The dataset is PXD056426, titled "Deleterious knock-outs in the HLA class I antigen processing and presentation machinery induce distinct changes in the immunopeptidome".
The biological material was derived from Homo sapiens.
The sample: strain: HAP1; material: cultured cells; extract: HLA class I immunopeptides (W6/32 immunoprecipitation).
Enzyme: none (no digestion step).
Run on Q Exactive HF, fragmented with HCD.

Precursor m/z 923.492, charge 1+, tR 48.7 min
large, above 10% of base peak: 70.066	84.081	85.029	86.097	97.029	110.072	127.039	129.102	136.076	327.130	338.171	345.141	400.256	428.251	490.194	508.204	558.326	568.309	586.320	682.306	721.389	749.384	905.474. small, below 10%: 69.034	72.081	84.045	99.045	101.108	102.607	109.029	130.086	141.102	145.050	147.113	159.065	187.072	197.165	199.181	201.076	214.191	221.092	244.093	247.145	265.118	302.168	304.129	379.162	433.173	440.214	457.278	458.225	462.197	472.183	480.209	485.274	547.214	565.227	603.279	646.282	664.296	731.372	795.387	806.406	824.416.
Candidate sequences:
1) KIGEGTYGV, 0.99
Mods: none
Bonds covered: 7 of 8
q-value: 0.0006
Precursor neutral mass: 922.485 Da
Annotated peaks: 338.171 y(3), 682.306 y(7), 795.387 y(8), 428.251 b(4), 485.274 b(5), 586.320 b(6), 749.384 b(7), 806.406 b(8), 664.296 y(7)-H2O, 568.309 b(6)-H2O, 731.372 b(7)-H2O, 101.108 a(1), 214.191 a(2), 400.256 a(4), 457.278 a(5), 558.326 a(6), 721.389 a(7), 905.474 precursor-H2O, 244.093 int GEG, 345.141 int GEGT, 379.162 int GTYG, 72.081 imm V, 84.045 imm E-H2O, 84.081 imm K-NH3, 86.097 imm L/I, 136.076 imm Y